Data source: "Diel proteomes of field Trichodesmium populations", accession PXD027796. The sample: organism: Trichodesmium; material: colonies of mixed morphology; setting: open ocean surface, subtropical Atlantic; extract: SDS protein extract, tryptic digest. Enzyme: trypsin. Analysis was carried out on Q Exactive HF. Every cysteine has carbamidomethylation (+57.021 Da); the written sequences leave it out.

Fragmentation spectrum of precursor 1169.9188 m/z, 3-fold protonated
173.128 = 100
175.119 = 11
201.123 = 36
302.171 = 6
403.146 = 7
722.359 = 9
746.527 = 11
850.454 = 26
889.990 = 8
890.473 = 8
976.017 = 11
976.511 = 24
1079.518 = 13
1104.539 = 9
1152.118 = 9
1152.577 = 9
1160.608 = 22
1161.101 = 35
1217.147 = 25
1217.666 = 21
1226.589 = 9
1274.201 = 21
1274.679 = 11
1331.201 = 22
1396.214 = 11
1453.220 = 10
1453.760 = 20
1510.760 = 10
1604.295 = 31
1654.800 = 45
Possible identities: {"TVTGEDDEDLIQQIGDRAVILFNDKAQGYQR": "good, 90%"}
Modifications: none; Mass error: +1.9 ppm; Residues the ladder does not order: T1-V2, G4-E5, D7-E8, D9-L10, Q12-I14, G15-D16, R17-L21, N23-D24, A26-Q30
Assigned peaks: 173.128 a2 | 175.119 y1 | 201.123 b2 | 302.171 b3 | 403.146 internal TGED | 722.359 y6 | 850.454 y7 | 889.990 y15++ | 976.017 y17++ | 976.511 y17++ 13C | 1079.518 y9 | 1152.118 y20-NH3++ | 1160.608 y20++ | 1161.101 y20++ 13C | 1217.147 y21++ | 1226.589 y10 | 1331.201 y23++ | 1453.220 y25++ | 1510.760 y26++